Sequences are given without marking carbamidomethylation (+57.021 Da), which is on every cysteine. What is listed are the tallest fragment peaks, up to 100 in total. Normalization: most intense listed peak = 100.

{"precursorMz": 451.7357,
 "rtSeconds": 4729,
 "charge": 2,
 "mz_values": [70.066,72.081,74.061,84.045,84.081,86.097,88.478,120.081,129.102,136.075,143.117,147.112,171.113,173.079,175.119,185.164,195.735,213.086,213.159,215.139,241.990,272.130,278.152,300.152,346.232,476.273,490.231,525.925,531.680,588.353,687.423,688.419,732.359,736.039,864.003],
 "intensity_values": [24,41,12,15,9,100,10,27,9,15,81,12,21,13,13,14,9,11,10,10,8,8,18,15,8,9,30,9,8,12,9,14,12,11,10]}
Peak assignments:
- y1+ +K, 147.112
- y2+ +M, 278.152
- y4+ +PD, 490.231
- y6+ +EL, 732.359
- b2+ +GL, 171.113
- b3+ +E, 300.152
- y1-H2O+, 129.102
- a2+, 143.117
- int. PD, 213.086
- imm(P), 70.066
- imm(E-H2O), 84.045
- imm(K-NH3), 84.081
- imm(L/I), 86.097
Putative peptide: GLELPDMK
Estimated probability: 0.99
Monoisotopic mass: 901.4579 Da | Intensity explained: 56% | Bond coverage: 5 of 7 | Protein: Hydrolase (BATR1942_08470, A0ABN3ZDT7) | Position in protein: 131-138 | Taxon: Bacillus atrophaeus | Residues the ladder does not order: G1-L2, P5-D6

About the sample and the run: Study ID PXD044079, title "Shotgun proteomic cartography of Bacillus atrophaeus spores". Sample species: Bacillus atrophaeus ATCC 9372. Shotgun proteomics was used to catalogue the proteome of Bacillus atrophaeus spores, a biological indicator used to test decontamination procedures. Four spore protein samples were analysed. Sample conditions: strain: ATCC 9372; material: spores; extract: SDS-PAGE single band, trypsin digest. Proteolysis was carried out with trypsin. The peptides were measured on Q Exactive HF.